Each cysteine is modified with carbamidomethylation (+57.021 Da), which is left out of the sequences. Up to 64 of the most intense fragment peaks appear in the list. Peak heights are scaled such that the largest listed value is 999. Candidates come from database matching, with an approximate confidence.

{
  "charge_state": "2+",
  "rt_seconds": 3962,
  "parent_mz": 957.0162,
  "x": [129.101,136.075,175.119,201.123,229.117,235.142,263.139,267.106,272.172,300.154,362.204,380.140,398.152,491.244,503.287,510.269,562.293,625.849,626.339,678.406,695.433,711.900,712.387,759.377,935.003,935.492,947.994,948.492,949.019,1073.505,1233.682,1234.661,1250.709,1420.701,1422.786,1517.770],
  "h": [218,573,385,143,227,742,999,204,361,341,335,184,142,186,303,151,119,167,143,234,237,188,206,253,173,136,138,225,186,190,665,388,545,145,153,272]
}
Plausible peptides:
1. YVVEATPGSSLNPGLRPR: 90%
Modifications: none; Calculated mass: 1912.0167 Da; Precursor error: +0.6 ppm; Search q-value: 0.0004; Source protein: Synaptopodin 2-like (Synpo2l, A0A8I5ZSY9); Species: Rattus norvegicus; Observed mass: 1912.018 Da; Residues whose order the peaks leave open: Y1-V2, P7-N12, P13-R16
Fragment assignments: Imm-Y = 136.075, y1+ = 175.119, int(SL) = 201.123, int(VE) = 229.117, a2+ = 235.142, b2+ = 263.139, y2+ = 272.172, int(VEA) = 300.154, b3+ = 362.204, b4+ = 491.244, b5+ = 562.293, y12++ = 625.849, y6-NH3+ = 678.406, y6+ = 695.433, y14++ = 711.900, precursor-H2O++ = 947.994, precursor-NH3++ = 948.492, y12-NH3+ = 1233.682, y12+ = 1250.709, y14+ = 1422.786

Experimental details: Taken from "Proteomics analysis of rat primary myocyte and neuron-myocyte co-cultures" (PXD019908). Derived from Rattus norvegicus. Sample details: material: neonatal cardiomyocyte and sympathetic neuron co-culture cells; treatment: co-culture with sympathetic stellate neurons. Peptides were produced with trypsin as the protease. Acquired on Q Exactive.